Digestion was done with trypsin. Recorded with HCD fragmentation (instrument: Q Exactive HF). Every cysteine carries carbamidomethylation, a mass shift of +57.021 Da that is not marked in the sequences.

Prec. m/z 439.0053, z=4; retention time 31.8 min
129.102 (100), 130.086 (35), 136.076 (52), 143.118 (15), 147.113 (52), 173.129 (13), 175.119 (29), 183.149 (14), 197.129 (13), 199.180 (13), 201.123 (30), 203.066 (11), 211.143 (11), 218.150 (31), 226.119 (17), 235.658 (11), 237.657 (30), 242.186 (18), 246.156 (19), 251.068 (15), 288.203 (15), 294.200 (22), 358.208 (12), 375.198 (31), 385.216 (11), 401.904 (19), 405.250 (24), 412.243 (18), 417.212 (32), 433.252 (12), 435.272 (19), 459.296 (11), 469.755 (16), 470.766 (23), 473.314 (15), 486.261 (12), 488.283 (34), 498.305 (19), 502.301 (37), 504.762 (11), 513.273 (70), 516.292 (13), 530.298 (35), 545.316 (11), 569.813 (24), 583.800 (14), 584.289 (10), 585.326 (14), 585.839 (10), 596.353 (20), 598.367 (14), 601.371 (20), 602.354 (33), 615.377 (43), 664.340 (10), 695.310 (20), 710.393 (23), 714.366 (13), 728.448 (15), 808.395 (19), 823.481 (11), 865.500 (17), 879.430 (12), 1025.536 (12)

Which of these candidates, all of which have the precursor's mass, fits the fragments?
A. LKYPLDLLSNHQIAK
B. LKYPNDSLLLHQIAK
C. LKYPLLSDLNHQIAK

Option: C; peptide: LKYPLLSDLNHQIAK.

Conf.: secure
Peak labels: y1-H2O 129.102, y1-NH3 130.086, imm. Y 136.076, y1 147.113, y2-NH3 201.123, y2 218.150, b2 242.186, b3 405.250, y7^2 412.243, y4 459.296, y8^2 469.755, b4 502.301, y9-NH3^2 504.762, y9^2 513.273, y10^2 569.813, y5 596.353, b5-NH3 598.367, y6 710.393, y7 823.481, y9 1025.536